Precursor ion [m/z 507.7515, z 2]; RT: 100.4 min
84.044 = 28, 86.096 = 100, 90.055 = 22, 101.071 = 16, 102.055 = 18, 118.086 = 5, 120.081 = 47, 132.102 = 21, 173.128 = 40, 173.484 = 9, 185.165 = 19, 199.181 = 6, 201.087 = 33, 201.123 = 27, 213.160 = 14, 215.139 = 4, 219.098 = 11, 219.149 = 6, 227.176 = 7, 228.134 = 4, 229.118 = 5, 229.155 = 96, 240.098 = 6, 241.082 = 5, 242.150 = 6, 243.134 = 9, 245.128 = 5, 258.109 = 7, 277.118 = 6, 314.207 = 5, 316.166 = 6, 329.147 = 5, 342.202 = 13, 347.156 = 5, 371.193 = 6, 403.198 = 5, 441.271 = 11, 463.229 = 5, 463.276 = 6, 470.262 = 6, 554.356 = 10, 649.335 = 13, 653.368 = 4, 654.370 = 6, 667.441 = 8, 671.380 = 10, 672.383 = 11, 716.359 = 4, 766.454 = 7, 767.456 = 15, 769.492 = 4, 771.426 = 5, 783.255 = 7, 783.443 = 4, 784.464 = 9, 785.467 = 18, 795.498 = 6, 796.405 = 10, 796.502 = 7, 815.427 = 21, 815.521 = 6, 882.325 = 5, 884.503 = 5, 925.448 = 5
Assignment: FVSPFAFEA
Est. probability: 90%
Modified residues: none
Theoretical neutral mass: 1013.4858 Da
Intensity explained: 23%
Bonds covered: 3 of 8
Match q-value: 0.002
Protein match: Integrator complex subunit 2 (INTS2, Q9H0H0)
Precursor neutral mass: 1013.488 Da
Matched peaks:
  84.044 E-H2O immonium
  90.055 y1
  102.055 E immonium
  120.081 F immonium
  201.087 y2-H2O
  219.098 y2
  219.149 a2
  316.166 b3-H2O
  649.335 b6
  796.405 b7
  925.448 b8
Likely interfering peptide: VILDLLQEA, 2+, precursor 507.30. Ions: b2 213.160, y3 347.156, b4 441.271, b5 554.356, b6 667.441, b7 795.498

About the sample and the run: The sample comes from Homo sapiens. Experimental condition: run type: fraction series; strain: SK-N-MC expressing HLA-A*02:01; material: cells; health: Ewing sarcoma; treatment: interferon gamma; dose: 100 IU/mL; time: 24 h; extract: HLA class I peptides (bb7.2 immunoprecipitation); fraction: 2. The spectra come from peptides that were not subjected to protease digestion. Spectra were acquired by HCD fragmentation; the instrument was Orbitrap Fusion.